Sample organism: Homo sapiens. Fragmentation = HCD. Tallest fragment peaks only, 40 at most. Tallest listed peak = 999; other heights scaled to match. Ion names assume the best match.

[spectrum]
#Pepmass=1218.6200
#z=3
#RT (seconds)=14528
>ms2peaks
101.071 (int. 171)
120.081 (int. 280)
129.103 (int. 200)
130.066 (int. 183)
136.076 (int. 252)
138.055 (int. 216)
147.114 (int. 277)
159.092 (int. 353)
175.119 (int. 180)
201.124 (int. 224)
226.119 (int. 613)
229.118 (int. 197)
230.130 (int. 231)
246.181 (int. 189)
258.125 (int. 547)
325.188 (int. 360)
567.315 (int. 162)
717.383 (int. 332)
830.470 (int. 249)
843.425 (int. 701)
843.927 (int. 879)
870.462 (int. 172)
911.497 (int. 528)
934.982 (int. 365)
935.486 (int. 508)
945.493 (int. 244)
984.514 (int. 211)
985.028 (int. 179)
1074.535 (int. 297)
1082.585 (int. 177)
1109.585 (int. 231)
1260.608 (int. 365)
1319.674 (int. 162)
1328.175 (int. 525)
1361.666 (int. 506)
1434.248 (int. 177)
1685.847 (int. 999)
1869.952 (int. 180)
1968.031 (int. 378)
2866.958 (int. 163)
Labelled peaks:
101.07 → imm(Q)
129.10 → y1-H2O
147.11 → y1
159.09 → imm(W)
201.12 → LS internal
226.12 → PQ internal
229.12 → VE internal
230.13 → a2
246.18 → y2
258.13 → b2
325.19 → VPQ internal
717.38 → y7
830.47 → y8
843.43 → y15(2+)
843.93 → y15(2+) isotope
870.46 → b16(2+)
934.98 → b17(2+)
935.49 → b17(2+) isotope
945.49 → y9
984.51 → b18(2+)
1074.54 → y10
1260.61 → y11
1361.67 → y12
1685.85 → y15
1968.03 → b18
Sequences that fit:
#1 WALSQSNPSALRETVVEVPQVTWEDIGGLEDVK with an M+1 precursor - 0.90
Modified residues: none; Elemental formula: C162H254N42O54; Calculated monoisotopic mass: 3651.8421 Da; Explained intensity: 73%; Bond coverage: 12 of 32; Taxon: Homo sapiens; Neutral mass: 3652.838 Da (M+1 peak); Order not shown by the fragments: W1-A2, L3-V16, P19-V21, G27-D31